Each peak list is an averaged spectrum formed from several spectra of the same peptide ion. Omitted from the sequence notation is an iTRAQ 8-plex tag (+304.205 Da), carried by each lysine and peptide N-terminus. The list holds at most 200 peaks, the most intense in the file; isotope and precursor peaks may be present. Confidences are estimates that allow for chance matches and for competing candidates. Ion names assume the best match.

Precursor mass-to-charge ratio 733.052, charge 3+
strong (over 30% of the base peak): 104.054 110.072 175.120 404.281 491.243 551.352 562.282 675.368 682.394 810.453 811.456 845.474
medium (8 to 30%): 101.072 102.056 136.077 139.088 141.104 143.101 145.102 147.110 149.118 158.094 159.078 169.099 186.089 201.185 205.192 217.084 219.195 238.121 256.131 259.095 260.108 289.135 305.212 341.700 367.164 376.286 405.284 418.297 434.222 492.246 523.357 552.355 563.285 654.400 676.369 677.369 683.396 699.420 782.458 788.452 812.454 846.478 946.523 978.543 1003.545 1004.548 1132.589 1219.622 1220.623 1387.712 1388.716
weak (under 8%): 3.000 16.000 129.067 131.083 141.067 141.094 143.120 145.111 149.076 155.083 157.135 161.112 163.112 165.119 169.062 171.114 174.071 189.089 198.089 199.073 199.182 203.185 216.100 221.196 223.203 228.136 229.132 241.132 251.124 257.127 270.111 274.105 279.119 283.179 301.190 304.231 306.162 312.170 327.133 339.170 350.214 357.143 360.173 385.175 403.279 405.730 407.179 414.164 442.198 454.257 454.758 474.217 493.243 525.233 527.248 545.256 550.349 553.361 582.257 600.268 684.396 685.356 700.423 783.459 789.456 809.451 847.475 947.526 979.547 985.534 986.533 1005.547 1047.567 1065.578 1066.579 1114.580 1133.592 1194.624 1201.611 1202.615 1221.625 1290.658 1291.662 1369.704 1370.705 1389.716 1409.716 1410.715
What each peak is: 175.120 y1 +R | 306.162 y2 +M | 434.222 y4 +GA | 491.243 y5 +G | 562.282 y6 +A | 675.368 y7 +I | 788.452 y8 +I | 845.474 y9 +G | 946.523 y10 +T | 1003.545 y11 +G | 1132.589 y12 +E | 1219.622 y13 +S | 1290.658 y14 +A | 1387.712 y15 +P | 404.281 b1 +V | 551.352 b2 +F | 682.394 b3 +M | 810.453 b4 +Q | 978.543 b6 +PA | 1065.578 b7 +S | 1194.624 b8 +E | 1409.716 b11 +GTG | 158.094 y1-NH3 | 289.135 y2-NH3 | 360.173 y3-NH3 | 474.217 y5-NH3 | 545.256 y6-NH3 | 985.534 y11-H2O | 1114.580 y12-H2O | 1201.611 y13-H2O | 1369.704 y15-H2O | 685.356 y15-H2O(2+) | 1047.567 b7-H2O | 376.286 a1 | 523.357 a2 | 654.400 a3 | 782.458 a4 | 129.067 AG internal | 131.083 AS-CO internal | 141.067 AS-H2O internal | 141.104 PA-CO internal | 143.120 GI-CO internal | 159.078 AS internal | 169.099 PA internal | 171.114 GI internal | 186.089 AGG internal | 189.089 SE-CO internal | 198.089 GTG-H2O internal | 199.073 SE-H2O internal | 216.100 GTG internal | 217.084 SE internal | 238.121 PAS-H2O internal | 251.124 FM-CO internal | 256.131 PAS internal | 257.127 AGGA internal | 260.108 MQ internal | 274.105 SEG internal | 279.119 FM internal | 385.175 PASE internal | 407.179 FMQ internal | 442.198 PASEG internal | 101.072 imm. Q | 102.056 imm. E | 104.054 imm. M | 305.212 intact tag | 405.284 b1 13C | 492.246 y5 13C | 493.243 y5 13C2 | 552.355 b2 13C | 553.361 b2 13C2 | 563.285 y6 13C | 676.369 y7 13C | 677.369 y7 13C2 | 683.396 b3 13C | 684.396 b3 13C2 | 783.459 a4 13C | 789.456 y8 13C | 811.456 b4 13C | 812.454 b4 13C2 | 846.478 y9 13C | 847.475 y9 13C2 | 947.526 y10 13C | 979.547 b6 13C | 986.533 y11-H2O 13C | 1004.548 y11 13C | 1005.547 y11 13C2 | 1066.579 b7 13C | 1133.592 y12 13C | 1202.615 y13-H2O 13C | 1220.623 y13 13C | 1221.625 y13 13C2 | 1291.662 y14 13C | 1370.705 y15-H2O 13C | 1388.716 y15 13C | 1389.716 y15 13C2 | 1410.715 b11 13C
Candidate: VFMQPASEGTGIIAGGAMR
Match probability: 99%
Monoisotopic mass: 2196.1338 Da
Matched intensity: 79%
Protein's organism: Escherichia coli
Order taken from the database: G16-A17

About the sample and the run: Sample source (organism): Escherichia coli. How were the ions fragmented? By HCD.